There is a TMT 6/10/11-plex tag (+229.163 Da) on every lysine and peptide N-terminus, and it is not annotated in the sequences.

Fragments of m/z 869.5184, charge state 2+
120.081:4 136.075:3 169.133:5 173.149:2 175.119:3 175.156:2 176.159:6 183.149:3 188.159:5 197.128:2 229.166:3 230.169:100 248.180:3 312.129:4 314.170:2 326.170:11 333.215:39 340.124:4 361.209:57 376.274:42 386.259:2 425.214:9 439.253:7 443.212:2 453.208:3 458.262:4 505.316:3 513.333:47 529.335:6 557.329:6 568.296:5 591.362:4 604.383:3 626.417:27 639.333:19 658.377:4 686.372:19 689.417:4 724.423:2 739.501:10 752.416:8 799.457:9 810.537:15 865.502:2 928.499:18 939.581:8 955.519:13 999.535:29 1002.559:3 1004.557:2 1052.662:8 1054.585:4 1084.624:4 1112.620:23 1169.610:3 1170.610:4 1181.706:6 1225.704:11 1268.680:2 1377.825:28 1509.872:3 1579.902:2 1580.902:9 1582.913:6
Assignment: MPVELEAILHK [0.99]
PTMs: only the fixed ones
Formula: C74[13C]8H138N16[15N]2O20S
Theoretical neutral mass: 1737.0265 Da
Matched intensity: 83%
Backbone bonds with an ion: 10 of 10
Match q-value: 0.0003
Assigned peaks: 169.133 internal-PV-CO; 197.128 internal-PV; 230.169 intact tag; 314.170 internal-LEA; 326.170 internal-PVE; 333.215 a1; 361.209 b1; 376.274 y1; 439.253 internal-PVEL; 443.212 internal-ELEA; 458.262 b2; 513.333 y2; 529.335 a3; 557.329 b3; 568.296 internal-PVELE; 591.362 y8++; 626.417 y3; 639.333 internal-PVELEA; 658.377 a4; 686.372 b4; 689.417 y10++; 739.501 y4; 799.457 b5; 810.537 y5; 928.499 b6; 939.581 y6; 999.535 b7; 1052.662 y7; 1084.624 a8; 1112.620 b8; 1181.706 y8; 1225.704 b9; 1377.825 y10

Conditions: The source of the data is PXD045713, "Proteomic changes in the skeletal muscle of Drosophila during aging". Material from Drosophila melanogaster was analysed. Experimental condition: run type: fraction series; strain: w1118; material: thorax (skeletal muscle), male; mixed conditions: age 1 week and 8 weeks; fraction: 4. The proteins were cleaved with trypsin. Which instrument and fragmentation? Orbitrap Fusion and HCD.